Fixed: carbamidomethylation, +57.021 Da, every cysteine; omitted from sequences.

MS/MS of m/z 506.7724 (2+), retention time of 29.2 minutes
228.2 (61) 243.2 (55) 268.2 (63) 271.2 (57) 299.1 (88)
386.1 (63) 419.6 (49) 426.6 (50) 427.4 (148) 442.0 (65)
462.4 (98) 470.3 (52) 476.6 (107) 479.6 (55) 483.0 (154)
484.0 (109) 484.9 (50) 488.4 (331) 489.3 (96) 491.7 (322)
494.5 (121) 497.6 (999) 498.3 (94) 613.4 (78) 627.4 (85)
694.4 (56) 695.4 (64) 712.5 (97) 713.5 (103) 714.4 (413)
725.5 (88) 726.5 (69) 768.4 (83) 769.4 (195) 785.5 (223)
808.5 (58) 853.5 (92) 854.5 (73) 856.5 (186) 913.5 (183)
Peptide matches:
- VGAASETELK(+8.01) (99%)
Modified residues: a heavy SILAC label on K10; Calculated mass: 1011.5328 Da; Precursor mass error: -2.5 ppm; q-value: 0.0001; Protein's organism: Staphylococcus aureus; Precursor neutral mass: 1011.530 Da
Explained peaks: 497.6 parent-H2O^2, 714.4 y6, 785.5 y7, 856.5 y8, 913.5 y9, 498.3 y4, 299.1 b4, 627.4 y5, 768.4 y7-NH3, 386.1 b5, 268.2 y2, 228.2 b3, 271.2 a4

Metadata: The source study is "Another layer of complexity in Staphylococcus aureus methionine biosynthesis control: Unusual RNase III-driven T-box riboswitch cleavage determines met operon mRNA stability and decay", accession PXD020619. The sample was prepared from Staphylococcus aureus subsp. aureus str. Newman. The peptides result from digestion with trypsin. Fragmentation = CID. Fragment tolerance: 0.5 m/z.